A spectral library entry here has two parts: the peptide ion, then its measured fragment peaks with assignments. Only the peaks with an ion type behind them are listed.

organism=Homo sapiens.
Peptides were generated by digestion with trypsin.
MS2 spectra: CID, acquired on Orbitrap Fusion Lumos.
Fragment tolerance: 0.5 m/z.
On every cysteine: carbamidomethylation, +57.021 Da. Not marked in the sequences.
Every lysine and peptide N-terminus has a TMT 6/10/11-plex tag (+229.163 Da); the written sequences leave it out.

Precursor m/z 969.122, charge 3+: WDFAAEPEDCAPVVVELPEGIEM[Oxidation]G
352.10 / 5.1 <y3>
678.27 / 4.1 <b3>
748.32 / 100.0 <y7>
761.60 / 11.9 <b11^2+>
820.42 / 16.2 <b5>
821.43 / 9.5 <b5 isotope>
859.72 / 22.4 <b13^2+>
861.38 / 36.0 <y8>
862.35 / 20.4 <y8 isotope>
909.30 / 66.5 <b14^2+>
949.46 / 87.8 <b6>
958.69 / 20.1 <b15^2+>
990.49 / 14.1 <y9>
1023.36 / 32.5 <b16^2+>
1079.90 / 67.8 <b17^2+>
1089.53 / 22.3 <y10>
1175.60 / 4.0 <b8>
1176.61 / 2.7 <b8 isotope>
1188.59 / 10.3 <y11>
1290.61 / 3.8 <b9>
1384.70 / 16.0 <y13>
1450.62 / 3.7 <b10>
1521.63 / 21.4 <b11>
1717.86 / 2.7 <b13>
1718.79 / 3.4 <b13 isotope>
How sure: 0.99

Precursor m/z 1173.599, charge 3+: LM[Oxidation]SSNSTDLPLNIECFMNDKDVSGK
546.26 / 30.6 <y6^2+>
619.43 / 21.9 <y4>
620.37 / 10.1 <y4 isotope>
1081.53 / 43.9 <b8>
1082.52 / 16.8 <b8 isotope>
1194.56 / 23.0 <b9>
1195.57 / 14.1 <b9 isotope>
1219.83 / 100.0 <y17^2+>
1277.32 / 11.2 <y18^2+>
1451.02 / 27.6 <b21^2+>
1451.75 / 11.1 <y9>
1452.87 / 5.5 <y9 isotope>
How sure: 0.99

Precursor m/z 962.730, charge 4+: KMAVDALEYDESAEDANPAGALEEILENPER
401.26 / 16.1 <y3>
502.45 / 8.9 <b5^2+>
515.29 / 42.4 <y4>
516.35 / 15.2 <y4 isotope>
644.29 / 40.4 <y5>
645.31 / 9.8 <y5 isotope>
658.99 / 22.1 <b8^2+>
740.62 / 11.4 <b9^2+>
757.37 / 37.8 <y6>
758.39 / 13.7 <y6 isotope>
798.06 / 22.2 <b10^2+>
862.65 / 20.3 <b11^2+>
906.12 / 15.2 <b12^2+>
919.36 / 5.6 <y17^2+>
941.77 / 23.0 <b13^2+>
999.45 / 13.3 <y8>
1000.46 / 7.6 <y8 isotope>
1006.24 / 39.7 <b14^2+>
1063.80 / 20.6 <b15^2+>
1099.37 / 71.9 <b16^2+>
1128.50 / 10.1 <y9>
1129.50 / 8.1 <y9 isotope>
1156.35 / 100.0 <b17^2+>
1240.38 / 15.8 <b19^2+>
1241.60 / 13.4 <y10>
1242.51 / 9.6 <y10 isotope>
1304.39 / 29.8 <b21^2+>
1490.21 / 21.0 <b24^2+>
How sure: 0.99

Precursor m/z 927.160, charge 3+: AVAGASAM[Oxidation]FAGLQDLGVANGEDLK
376.36 / 18.7 <y1>
528.29 / 9.3 <b4>
604.43 / 13.5 <y3>
647.07 / 42.1 <b12^2+>
710.90 / 8.1 <b13^2+>
715.48 / 8.2 <y4-H2O>
768.68 / 16.3 <b14^2+>
790.40 / 9.5 <y5>
853.81 / 100.0 <b16^2+>
903.05 / 43.9 <b17^2+>
904.36 / 39.7 <y6 or b8>
958.49 / 9.2 <y7-NH3>
975.54 / 44.7 <y7>
976.67 / 16.1 <y7 isotope>
1047.53 / 14.5 <y18^2+>
1074.61 / 11.3 <y8>
1122.58 / 7.8 <b10>
1131.65 / 18.5 <y9>
1132.46 / 12.9 <y9 isotope>
1202.74 / 20.1 <b23^2+>
How sure: 0.99